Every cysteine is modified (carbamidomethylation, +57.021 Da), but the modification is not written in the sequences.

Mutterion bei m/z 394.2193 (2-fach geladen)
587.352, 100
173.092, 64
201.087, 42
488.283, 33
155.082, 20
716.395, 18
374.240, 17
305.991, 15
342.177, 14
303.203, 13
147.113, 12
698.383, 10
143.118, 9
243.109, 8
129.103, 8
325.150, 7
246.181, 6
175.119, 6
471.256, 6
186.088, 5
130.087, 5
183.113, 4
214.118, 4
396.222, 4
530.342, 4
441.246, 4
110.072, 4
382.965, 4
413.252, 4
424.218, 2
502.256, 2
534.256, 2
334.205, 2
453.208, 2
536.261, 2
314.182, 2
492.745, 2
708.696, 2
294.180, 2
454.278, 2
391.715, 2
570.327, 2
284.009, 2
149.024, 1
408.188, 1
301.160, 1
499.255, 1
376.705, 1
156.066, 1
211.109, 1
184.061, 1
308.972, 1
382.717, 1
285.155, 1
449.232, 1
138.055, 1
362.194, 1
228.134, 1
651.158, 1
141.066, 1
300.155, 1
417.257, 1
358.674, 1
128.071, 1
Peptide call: AEVNAGVK (almost certain, 99%)
Modified residues: none | Molecular formula: C33H58N10O12 | Monoisotopic mass: 786.4236 Da | Bond coverage: 7 of 7 | From protein: Chondroitin sulfate N-acetylgalactosaminyltransferase 1 (CSGALNACT1, Q8TDX6) | Taxon: Homo sapiens | Residues the ladder does not order: none
Peak identities:
587.352, 100 (y6)
173.092, 64 (a2)
201.087, 42 (b2)
488.283, 33 (y5)
155.082, 20 (unknown)
716.395, 18 (y7)
374.240, 17 (y4)
305.991, 15 (unknown)
342.177, 14 (internal VNAG)
303.203, 13 (y3)
147.113, 12 (y1)
698.383, 10 (y7-H2O)
143.118, 9 (unknown)
243.109, 8 (internal NAG)
129.103, 8 (y1-H2O)
325.150, 7 (unknown)
246.181, 6 (y2)
175.119, 6 (unknown)
471.256, 6 (y5-NH3)
186.088, 5 (internal NA)
130.087, 5 (y1-NH3)
183.113, 4 (unknown)
214.118, 4 (internal VN)
396.222, 4 (unknown)
530.342, 4 (unknown)
441.246, 4 (unknown)
110.072, 4 (unknown)
382.965, 4 (unknown)
413.252, 4 (unknown)
424.218, 2 (unknown)
502.256, 2 (unknown)
534.256, 2 (unknown)
334.205, 2 (unknown)
453.208, 2 (unknown)
536.261, 2 (unknown)
314.182, 2 (unknown)
492.745, 2 (unknown)
708.696, 2 (unknown)
294.180, 2 (y6^2)
454.278, 2 (unknown)
391.715, 2 (unknown)
570.327, 2 (y6-NH3)
284.009, 2 (unknown)
149.024, 1 (unknown)
408.188, 1 (unknown)
301.160, 1 (unknown)
499.255, 1 (unknown)
376.705, 1 (unknown)
156.066, 1 (unknown)
211.109, 1 (unknown)
184.061, 1 (unknown)
308.972, 1 (unknown)
382.717, 1 (unknown)
285.155, 1 (internal VNA)
449.232, 1 (unknown)
138.055, 1 (unknown)
362.194, 1 (unknown)
228.134, 1 (internal AGV)
651.158, 1 (unknown)
141.066, 1 (unknown)
300.155, 1 (b3)
417.257, 1 (unknown)
358.674, 1 (unknown)
128.071, 1 (unknown)

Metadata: The sample was taken from Homo sapiens. The protein sample was treated with trypsin for digestion. Peptide fragmentation: HCD.